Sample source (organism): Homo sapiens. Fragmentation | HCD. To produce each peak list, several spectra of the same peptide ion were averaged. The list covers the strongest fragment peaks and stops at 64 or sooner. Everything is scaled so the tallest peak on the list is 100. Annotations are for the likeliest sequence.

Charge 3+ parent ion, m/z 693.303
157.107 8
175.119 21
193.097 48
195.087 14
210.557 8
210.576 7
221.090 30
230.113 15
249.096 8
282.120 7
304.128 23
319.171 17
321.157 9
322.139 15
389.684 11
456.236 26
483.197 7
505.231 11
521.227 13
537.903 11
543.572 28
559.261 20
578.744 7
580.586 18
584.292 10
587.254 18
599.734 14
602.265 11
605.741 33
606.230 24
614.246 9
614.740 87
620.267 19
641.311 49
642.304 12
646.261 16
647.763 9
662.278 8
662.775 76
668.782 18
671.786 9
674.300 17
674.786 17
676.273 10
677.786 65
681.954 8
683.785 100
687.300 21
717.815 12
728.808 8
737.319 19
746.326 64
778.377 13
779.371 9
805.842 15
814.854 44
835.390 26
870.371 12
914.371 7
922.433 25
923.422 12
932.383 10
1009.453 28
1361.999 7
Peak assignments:
- 175.119: y1
- 319.171: y3
- 456.236: y4
- 584.292: y5
- 641.311: y6
- 321.157: y6(2+)
- 778.377: y7
- 389.684: y7(2+)
- 835.390: y8
- 922.433: y9
- 1009.453: y10
- 505.231: y10(2+)
- 602.265: y12(2+)
- 674.300: y14(2+)
- 717.815: y15(2+)
- 746.326: y16(2+)
- 814.854: y17(2+)
- 221.090: b2
- 322.139: b3
- 587.254: b5
- 932.383: b10
- 578.744: b12(2+)
- 157.107: y1-H2O
- 737.319: y16-H2O(2+)
- 805.842: y17-H2O(2+)
- 870.371: y18-NH3(2+)
- 304.128: b3-H2O
- 914.371: b10-H2O
- 193.097: a2
- 559.261: a5
- 687.300: prec-H2O(3+)
- 195.087: int(HG)
- 230.113: int(TQ)
- 282.120: int(HGS)
- 642.304: y6+i
- 779.371: y7+i
- 923.422: y9+i
Suggested sequence: GYTQHGSGSGHSSGHGQHGSR - confident, 99%
Modifications: none
Matched intensity: 53%
Backbone bonds with an ion: 17 of 20
Source protein: Hornerin (HRNR, Q86YZ3)